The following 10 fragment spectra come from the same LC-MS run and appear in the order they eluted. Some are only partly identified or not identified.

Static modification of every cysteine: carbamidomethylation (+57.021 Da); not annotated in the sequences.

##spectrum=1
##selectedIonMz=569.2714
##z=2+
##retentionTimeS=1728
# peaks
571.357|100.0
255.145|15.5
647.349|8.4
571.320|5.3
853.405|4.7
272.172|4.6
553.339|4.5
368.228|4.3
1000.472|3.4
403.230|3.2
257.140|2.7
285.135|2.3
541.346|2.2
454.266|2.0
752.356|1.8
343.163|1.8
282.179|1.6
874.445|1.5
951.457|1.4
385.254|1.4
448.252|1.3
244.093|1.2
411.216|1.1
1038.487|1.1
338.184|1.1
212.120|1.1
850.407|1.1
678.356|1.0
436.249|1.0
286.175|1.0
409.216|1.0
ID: HFTAYDLDR
Estimated probability: 0.90
Competing matches: -
Mass error: +2.8 ppm | Matched intensity: 10% | Backbone bonds with an ion: 4 of 8
Fragment ions: 257.140 [a2], 285.135 [b2], 403.230 [y3], 752.356 [y6], 853.405 [y7], 1000.472 [y8]

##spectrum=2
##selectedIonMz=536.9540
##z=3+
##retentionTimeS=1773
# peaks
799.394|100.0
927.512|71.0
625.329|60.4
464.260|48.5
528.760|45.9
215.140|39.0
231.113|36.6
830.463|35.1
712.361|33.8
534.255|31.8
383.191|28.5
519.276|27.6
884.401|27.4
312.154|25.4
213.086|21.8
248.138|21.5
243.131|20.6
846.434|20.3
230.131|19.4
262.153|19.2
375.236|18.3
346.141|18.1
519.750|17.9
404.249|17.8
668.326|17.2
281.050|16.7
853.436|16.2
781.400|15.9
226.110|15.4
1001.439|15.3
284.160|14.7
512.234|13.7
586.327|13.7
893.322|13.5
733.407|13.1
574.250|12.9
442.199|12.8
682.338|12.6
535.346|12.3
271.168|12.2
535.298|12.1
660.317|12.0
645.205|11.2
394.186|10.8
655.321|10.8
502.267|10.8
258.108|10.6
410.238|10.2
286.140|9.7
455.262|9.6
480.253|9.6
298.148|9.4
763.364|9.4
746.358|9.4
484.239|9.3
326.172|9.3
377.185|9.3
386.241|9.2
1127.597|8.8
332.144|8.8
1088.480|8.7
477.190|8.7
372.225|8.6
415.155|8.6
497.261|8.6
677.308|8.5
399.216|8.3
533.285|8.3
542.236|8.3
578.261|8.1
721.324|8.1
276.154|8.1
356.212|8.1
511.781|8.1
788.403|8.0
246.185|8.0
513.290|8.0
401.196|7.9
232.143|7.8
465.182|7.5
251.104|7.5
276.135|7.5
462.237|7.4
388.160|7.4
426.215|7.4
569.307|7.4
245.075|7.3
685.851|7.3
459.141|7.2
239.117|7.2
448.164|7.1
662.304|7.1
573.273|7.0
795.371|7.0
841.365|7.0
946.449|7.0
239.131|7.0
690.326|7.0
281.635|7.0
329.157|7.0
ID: AVPDVAEPPSKEELK
Estimated probability: 0.90
Competing matches: -
Mass error: -0.3 ppm | Matched intensity: 15% | Backbone bonds with an ion: 6 of 14
Fragment ions: 383.191 [b4], 464.260 [y8²⁺], 480.253 [y13³⁺], 682.338 [b7], 733.407 [y6], 830.463 [y7], 927.512 [y8], 1127.597 [y10]

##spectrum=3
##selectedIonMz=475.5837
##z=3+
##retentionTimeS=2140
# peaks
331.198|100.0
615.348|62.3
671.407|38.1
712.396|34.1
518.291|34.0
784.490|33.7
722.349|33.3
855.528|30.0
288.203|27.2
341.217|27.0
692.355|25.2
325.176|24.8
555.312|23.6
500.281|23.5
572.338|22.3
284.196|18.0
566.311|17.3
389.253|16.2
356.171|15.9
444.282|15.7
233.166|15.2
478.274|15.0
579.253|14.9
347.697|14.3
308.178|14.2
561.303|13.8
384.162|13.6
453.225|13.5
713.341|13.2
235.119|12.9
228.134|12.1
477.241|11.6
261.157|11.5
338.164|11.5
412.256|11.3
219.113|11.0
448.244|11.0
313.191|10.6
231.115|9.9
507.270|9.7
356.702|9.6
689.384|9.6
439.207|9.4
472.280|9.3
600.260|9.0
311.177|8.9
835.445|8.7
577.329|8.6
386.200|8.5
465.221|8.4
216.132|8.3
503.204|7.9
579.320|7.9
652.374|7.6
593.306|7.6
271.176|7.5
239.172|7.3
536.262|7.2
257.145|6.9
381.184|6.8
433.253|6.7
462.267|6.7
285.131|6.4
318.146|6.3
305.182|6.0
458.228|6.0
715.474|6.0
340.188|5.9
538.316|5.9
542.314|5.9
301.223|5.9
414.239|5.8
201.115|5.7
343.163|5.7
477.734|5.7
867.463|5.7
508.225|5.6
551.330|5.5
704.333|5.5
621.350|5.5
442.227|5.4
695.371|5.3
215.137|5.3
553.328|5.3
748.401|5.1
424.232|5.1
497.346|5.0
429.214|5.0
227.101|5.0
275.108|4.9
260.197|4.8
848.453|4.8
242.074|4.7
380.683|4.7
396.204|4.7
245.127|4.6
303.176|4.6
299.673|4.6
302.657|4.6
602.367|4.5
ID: LPHFAM[+15.9949]PPEITR
Estimated probability: 0.90
Competing matches: -
Mass error: +0.7 ppm | Matched intensity: 20% | Backbone bonds with an ion: 5 of 11
Fragment ions: 308.178 [y5²⁺], 347.697 [y6-H2O²⁺], 356.702 [y6²⁺], 389.253 [y3], 500.281 [y4-H2O], 518.291 [y4], 538.316 [a5], 566.311 [b5], 615.348 [y5], 695.371 [y6-NH3], 712.396 [y6], 713.341 [b6]

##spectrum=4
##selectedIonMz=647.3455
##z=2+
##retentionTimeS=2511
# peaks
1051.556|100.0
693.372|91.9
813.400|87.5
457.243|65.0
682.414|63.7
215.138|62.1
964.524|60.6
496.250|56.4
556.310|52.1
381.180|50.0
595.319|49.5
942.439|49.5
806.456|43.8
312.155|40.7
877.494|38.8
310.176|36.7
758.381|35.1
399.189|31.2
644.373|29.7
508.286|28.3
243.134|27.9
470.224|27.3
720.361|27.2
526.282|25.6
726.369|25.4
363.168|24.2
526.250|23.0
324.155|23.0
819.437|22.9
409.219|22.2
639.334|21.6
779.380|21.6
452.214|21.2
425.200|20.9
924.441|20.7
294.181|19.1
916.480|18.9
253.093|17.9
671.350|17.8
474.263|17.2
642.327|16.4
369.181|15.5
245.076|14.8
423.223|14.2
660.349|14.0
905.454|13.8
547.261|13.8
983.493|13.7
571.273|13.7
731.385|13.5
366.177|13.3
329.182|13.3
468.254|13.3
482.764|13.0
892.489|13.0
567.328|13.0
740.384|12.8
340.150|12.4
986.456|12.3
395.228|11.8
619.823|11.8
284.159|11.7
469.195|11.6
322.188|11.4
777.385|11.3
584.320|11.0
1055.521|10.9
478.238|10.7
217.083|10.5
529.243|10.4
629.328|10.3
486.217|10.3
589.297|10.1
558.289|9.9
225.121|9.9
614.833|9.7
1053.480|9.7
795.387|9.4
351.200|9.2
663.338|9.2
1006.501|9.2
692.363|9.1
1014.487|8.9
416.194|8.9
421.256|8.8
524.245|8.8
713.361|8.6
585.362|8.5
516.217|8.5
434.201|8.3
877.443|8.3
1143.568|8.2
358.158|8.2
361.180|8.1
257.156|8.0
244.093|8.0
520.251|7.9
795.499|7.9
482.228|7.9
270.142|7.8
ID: ELSSALHVYFK
Estimated probability: 0.99
Competing matches: -
Mass error: -0.0 ppm | Matched intensity: 37% | Backbone bonds with an ion: 8 of 10
Fragment ions: 215.138 [a2], 225.121 [b2-H2O], 243.134 [b2], 294.181 [y2], 312.155 [b3-H2O], 322.188 [internal ALH], 399.189 [b4-H2O], 409.219 [internal SALH], 421.256 [internal ALHV], 457.243 [y3], 470.224 [b5-H2O], 482.764 [y8²⁺], 526.282 [y9²⁺], 556.310 [y4], 693.372 [y5], 720.361 [b7-H2O], 806.456 [y6], 819.437 [b8-H2O], 877.494 [y7], 964.524 [y8], 1051.556 [y9]

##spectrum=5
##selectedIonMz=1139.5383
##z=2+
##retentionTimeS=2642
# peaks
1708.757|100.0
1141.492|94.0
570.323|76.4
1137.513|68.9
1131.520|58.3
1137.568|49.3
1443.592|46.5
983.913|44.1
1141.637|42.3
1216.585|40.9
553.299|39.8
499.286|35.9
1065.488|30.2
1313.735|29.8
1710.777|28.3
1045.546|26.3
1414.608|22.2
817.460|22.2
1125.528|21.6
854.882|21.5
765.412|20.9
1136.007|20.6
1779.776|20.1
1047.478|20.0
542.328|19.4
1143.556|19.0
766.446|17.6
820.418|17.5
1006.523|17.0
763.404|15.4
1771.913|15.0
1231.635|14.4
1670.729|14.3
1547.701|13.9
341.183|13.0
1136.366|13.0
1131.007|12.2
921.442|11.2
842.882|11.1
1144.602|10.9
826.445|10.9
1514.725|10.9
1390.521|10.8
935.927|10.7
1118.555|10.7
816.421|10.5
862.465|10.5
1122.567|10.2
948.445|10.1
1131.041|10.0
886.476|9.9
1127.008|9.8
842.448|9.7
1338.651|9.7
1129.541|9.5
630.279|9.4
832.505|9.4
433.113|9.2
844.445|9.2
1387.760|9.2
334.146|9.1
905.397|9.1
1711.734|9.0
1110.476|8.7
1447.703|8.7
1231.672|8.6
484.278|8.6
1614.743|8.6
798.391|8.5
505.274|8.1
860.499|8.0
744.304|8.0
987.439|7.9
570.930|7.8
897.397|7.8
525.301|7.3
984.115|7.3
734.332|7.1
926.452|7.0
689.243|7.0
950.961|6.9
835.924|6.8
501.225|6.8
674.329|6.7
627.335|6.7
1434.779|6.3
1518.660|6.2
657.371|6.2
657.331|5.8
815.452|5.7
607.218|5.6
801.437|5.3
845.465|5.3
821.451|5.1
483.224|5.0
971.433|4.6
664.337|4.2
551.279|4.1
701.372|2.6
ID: LASNLAPVSDTNGNMEASEVMK
Estimated probability: 0.60
Competing matches: -
Fragment ions: 499.286 [b5], 542.328 [a6], 553.299 [b6-NH3], 570.323 [b6], 664.337 [y6], 766.446 [b8], 854.882 [y16²⁺], 1047.478 [y20²⁺], 1131.041 [parent-NH3²⁺], 1614.743 [b16], 1708.757 [y16], 1779.776 [y17]

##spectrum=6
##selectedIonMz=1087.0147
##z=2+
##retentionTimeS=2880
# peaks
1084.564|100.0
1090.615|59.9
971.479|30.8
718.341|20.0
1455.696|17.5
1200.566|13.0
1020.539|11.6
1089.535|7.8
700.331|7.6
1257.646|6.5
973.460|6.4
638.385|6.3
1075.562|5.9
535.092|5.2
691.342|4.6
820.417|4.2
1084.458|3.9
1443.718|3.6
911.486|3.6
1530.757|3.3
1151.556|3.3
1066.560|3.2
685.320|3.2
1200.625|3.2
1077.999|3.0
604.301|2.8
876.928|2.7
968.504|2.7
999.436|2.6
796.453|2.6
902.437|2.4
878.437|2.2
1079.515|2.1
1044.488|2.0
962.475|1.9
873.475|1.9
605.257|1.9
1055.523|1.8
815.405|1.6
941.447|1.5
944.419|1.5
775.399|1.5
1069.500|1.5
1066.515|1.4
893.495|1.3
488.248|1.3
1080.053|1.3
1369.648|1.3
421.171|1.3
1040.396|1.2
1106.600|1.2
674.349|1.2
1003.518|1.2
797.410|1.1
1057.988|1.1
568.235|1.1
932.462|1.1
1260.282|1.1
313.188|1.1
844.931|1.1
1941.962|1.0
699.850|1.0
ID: SGFEPSIPSAPPADLQEQM[+15.9949]R
Estimated probability: 0.90
Competing matches: -
Mass error: -0.4 ppm | Matched intensity: 20% | Backbone bonds with an ion: 7 of 19
Fragment ions: 421.171 [b4], 605.257 [b6], 700.331 [b7-H2O], 718.341 [b7], 815.405 [b8], 844.931 [y16-CH4SO²⁺], 876.928 [y16²⁺], 902.437 [b9], 932.462 [y17-H2O²⁺], 941.447 [y17²⁺], 973.460 [b10], 1077.999 [parent-H2O²⁺], 1200.566 [y10], 1455.696 [y13]

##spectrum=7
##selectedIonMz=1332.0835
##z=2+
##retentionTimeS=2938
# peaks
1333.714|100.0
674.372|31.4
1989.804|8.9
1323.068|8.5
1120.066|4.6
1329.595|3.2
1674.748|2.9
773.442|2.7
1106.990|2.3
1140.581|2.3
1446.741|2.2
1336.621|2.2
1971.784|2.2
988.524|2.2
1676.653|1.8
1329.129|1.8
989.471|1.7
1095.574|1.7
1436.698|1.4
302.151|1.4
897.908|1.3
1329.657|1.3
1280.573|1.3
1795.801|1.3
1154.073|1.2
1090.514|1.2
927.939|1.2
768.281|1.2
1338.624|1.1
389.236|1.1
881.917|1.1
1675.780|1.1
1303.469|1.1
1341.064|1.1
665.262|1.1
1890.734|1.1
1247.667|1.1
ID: VCNSCFEGDSFGTDVNTVPSTIEK
Estimated probability: 0.90
Competing matches: -
Mass error: -0.1 ppm | Matched intensity: 29% | Backbone bonds with an ion: 6 of 23
Fragment ions: 389.236 [y3], 674.372 [y6], 768.281 [b6], 773.442 [y7], 988.524 [y9], 1303.469 [b11], 1323.068 [parent-H2O²⁺], 1890.734 [b17], 1971.784 [b18-H2O], 1989.804 [b18]

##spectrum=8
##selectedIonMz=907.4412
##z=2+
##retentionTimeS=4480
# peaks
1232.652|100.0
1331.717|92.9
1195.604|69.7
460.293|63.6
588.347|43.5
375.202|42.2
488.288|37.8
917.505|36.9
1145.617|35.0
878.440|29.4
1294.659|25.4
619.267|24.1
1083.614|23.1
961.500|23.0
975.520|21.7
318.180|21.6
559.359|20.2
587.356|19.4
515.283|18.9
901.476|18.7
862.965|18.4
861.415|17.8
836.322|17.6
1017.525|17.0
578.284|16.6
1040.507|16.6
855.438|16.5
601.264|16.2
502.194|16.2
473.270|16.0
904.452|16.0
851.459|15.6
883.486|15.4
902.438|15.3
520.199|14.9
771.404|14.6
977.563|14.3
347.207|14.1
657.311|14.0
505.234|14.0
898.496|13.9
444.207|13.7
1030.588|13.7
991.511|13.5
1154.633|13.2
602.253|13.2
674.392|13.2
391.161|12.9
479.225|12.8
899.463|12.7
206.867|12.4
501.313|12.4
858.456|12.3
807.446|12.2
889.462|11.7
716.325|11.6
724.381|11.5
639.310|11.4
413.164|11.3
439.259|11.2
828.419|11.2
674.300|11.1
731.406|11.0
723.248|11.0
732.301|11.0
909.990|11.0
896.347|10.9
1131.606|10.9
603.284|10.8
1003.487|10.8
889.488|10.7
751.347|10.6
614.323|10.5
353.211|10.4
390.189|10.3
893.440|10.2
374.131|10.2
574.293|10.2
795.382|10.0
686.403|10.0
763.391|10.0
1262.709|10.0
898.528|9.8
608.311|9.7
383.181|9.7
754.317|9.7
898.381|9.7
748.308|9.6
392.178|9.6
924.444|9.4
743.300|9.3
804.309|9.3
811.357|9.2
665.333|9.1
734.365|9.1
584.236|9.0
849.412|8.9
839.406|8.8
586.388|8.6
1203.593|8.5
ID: EFDQVEIM[+15.9949]FEELLR
Estimated probability: 0.90
Competing matches: -
Mass error: +4.1 ppm | Matched intensity: 6% | Backbone bonds with an ion: 3 of 13
Fragment ions: 374.131 [b3-H2O], 502.194 [b4-H2O], 520.199 [b4], 619.267 [b5], 748.308 [b6], 1294.659 [y10]

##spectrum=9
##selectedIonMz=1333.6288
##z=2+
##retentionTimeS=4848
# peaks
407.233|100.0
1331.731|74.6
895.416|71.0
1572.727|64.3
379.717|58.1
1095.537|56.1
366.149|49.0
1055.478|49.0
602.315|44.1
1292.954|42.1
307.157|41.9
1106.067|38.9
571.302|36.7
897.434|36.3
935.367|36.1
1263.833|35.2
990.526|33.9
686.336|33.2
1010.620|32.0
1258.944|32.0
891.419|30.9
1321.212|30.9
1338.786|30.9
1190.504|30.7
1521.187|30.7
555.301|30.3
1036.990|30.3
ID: GFETLDEVYFQLESLSQGDTPYK
Estimated probability: 0.60
Competing matches: -
Fragment ions: 407.233 [y3], 891.419 [b8], 895.416 [y8], 1095.537 [y10]

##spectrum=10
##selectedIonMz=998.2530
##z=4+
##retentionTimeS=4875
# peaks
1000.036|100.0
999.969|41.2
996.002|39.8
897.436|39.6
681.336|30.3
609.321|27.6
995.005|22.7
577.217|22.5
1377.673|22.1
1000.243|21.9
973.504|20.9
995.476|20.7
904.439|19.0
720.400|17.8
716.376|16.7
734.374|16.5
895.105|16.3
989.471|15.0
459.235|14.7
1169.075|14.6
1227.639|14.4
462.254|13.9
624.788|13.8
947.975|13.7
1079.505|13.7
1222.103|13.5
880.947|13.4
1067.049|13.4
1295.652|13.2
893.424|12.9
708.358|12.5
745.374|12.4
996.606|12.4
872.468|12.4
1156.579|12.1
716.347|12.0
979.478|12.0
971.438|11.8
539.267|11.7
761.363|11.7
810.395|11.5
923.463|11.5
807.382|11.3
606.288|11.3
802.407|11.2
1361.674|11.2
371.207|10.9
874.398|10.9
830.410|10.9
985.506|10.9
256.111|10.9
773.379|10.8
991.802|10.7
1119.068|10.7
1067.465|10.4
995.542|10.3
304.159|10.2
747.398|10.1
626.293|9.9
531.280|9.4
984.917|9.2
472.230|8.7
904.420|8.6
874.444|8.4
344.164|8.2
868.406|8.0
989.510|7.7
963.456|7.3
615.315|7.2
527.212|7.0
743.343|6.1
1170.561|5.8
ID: HLDAHFNELNGLPDSFVLLTNLEYLNLSSNFSDLK
Estimated probability: 0.90
Competing matches: -
Mass error: -0.5 ppm | Matched intensity: 20% | Backbone bonds with an ion: 11 of 34
Fragment ions: 462.254 [y4], 539.267 [b9²⁺], 609.321 [y5], 624.788 [b11²⁺], 681.336 [b12²⁺], 745.374 [b20³⁺], 810.395 [y7], 897.436 [y8], 904.420 [b16²⁺], 1067.049 [b19²⁺], 1222.103 [b22-H2O²⁺], 1295.652 [b23²⁺], 1361.674 [b12]

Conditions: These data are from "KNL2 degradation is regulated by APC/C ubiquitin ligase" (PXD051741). Species sampled: Arabidopsis thaliana. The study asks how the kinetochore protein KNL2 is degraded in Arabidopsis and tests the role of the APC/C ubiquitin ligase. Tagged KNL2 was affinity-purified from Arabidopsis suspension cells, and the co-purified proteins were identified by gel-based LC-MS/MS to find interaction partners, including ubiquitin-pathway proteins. Recorded for this sample: extract: IgG bead affinity purification, in-gel tryptic digest. The digesting enzyme was trypsin. The data come from maXis.